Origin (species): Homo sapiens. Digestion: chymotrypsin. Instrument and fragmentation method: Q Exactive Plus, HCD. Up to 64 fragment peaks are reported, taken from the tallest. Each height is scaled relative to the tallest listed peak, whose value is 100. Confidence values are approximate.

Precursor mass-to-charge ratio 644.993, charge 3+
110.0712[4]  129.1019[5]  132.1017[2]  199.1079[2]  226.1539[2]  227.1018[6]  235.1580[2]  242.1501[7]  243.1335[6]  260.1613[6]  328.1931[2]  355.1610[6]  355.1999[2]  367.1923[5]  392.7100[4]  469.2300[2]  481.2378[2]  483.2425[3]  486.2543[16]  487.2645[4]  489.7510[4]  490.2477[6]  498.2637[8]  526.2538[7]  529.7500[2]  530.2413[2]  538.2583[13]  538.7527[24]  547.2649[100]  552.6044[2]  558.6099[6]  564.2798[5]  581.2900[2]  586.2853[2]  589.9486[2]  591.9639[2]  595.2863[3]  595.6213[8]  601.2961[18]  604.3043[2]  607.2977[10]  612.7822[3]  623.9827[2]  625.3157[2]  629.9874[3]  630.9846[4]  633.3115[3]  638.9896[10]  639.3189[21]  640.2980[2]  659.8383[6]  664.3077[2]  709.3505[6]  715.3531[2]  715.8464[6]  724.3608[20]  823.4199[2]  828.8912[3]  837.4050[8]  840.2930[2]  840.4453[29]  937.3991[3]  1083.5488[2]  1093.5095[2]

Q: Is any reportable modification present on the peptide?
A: The answer is no.

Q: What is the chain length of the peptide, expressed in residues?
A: Residues: 16.

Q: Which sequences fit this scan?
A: RRRGEEGHDPKEPEQL
Certainty: 0.99

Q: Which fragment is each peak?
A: [(110.0712, "Imm-H"), (132.1017, "y1"), (199.1079, "internal-EP-CO"), (226.1539, "b3-H2O++"), (227.1018, "internal-EP"), (235.1580, "b3++"), (242.1501, "y2-H2O"), (243.1335, "y2-NH3"), (260.1613, "y2"), (328.1931, "b5++"), (355.1610, "internal-PEQ"), (355.1999, "internal-PKE"), (392.7100, "b6++"), (469.2300, "y4-NH3"), (481.2378, "b8-NH3++"), (486.2543, "y4"), (489.7510, "b8++"), (538.2583, "b9-H2O++"), (538.7527, "b9-NH3++"), (547.2649, "b9++"), (581.2900, "internal-PKEPE"), (638.9896, "prec-H2O+++"), (639.3189, "prec-NH3+++"), (659.8383, "b11++"), (709.3505, "internal-PKEPEQ"), (715.3531, "b12-H2O++"), (715.8464, "b12-NH3++"), (724.3608, "b12++"), (823.4199, "b7-H2O"), (828.8912, "b14-NH3++"), (837.4050, "b14++"), (840.4453, "y7"), (1093.5095, "b9")]

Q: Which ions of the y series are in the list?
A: y1, y2, y4 and y7.

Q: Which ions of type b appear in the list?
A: b3, b5, b6, b8, b9, b11, b12 and b14.

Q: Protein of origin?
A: Heterogeneous nuclear ribonucleoprotein A3 (HNRNPA3, P51991), residues 19 to 34.